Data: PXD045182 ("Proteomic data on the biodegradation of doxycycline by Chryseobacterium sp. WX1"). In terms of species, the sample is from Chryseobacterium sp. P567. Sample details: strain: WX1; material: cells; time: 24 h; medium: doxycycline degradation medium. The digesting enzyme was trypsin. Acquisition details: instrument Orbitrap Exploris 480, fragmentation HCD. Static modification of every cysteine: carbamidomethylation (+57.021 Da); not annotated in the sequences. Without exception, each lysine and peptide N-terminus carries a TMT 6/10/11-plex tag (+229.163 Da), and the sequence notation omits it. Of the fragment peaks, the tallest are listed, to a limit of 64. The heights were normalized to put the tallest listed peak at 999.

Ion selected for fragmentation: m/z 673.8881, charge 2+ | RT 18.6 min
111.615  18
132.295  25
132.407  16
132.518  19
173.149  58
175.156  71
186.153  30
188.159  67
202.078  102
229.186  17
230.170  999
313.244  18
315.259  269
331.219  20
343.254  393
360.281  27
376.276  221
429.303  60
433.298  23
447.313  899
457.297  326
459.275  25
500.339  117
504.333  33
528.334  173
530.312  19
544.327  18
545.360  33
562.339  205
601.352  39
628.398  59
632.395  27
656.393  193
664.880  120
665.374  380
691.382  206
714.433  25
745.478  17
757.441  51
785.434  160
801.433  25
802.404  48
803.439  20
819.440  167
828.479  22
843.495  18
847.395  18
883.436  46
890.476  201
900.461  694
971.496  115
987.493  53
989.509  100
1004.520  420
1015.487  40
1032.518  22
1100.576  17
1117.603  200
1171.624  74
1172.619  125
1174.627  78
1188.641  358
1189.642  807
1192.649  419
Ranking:
  LNAQEDAK (99%)
Modifications: only the fixed ones
Molecular formula: C52[13C]8H101N13[15N]2O19
Protein match: DUF1508 domain-containing protein (EU348_21925, A0A411DTM2)
Protein positions: 47-54
Neutral mass: 1345.762 Da
Peaks accounted for:
m/z 230.170: tag ion
m/z 315.259: a1
m/z 343.254: b1
m/z 376.276: y1
m/z 429.303: a2
m/z 447.313: y2
m/z 457.297: b2
m/z 500.339: a3
m/z 528.334: b3
m/z 544.327: y3-18
m/z 562.339: y3
m/z 628.398: a4
m/z 656.393: b4
m/z 664.880: precursor-18^2
m/z 665.374: precursor-17^2
m/z 691.382: y4
m/z 757.441: a5
m/z 785.434: b5
m/z 801.433: y5-18
m/z 819.440: y5
m/z 883.436: b6-17
m/z 890.476: y6
m/z 900.461: b6
m/z 971.496: b7
m/z 987.493: y7-17
m/z 1004.520: y7